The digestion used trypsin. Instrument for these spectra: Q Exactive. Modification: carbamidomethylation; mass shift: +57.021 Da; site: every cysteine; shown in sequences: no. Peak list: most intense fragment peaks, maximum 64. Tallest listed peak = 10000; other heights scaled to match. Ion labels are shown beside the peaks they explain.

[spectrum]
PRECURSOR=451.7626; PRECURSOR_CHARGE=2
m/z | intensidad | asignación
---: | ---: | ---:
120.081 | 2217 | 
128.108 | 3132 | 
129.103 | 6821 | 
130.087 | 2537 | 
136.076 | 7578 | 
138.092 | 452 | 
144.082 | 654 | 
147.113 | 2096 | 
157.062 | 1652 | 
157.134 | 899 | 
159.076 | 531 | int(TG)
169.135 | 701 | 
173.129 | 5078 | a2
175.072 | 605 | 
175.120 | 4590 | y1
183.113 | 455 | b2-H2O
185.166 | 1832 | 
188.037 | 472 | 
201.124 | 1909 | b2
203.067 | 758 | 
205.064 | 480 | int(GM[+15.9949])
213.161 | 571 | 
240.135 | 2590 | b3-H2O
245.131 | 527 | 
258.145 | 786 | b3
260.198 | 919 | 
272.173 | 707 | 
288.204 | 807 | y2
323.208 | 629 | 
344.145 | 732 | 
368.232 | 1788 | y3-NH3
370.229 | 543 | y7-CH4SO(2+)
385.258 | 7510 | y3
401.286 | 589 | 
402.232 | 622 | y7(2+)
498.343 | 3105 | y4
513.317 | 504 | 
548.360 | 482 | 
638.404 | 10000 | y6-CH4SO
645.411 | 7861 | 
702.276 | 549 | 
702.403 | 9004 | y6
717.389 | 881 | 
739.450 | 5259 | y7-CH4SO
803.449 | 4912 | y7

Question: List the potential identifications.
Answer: VTGM[+15.9949]IPLR
Conf.: 0.99
Other contenders: -

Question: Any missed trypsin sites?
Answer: Missed cleavages: none.

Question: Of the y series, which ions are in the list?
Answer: y1, y2, y3, y4, y6 and y7.

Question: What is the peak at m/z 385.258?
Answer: m/z 385.258 is labelled y3, which refers to the last 3 residues (PLR), charge 1+.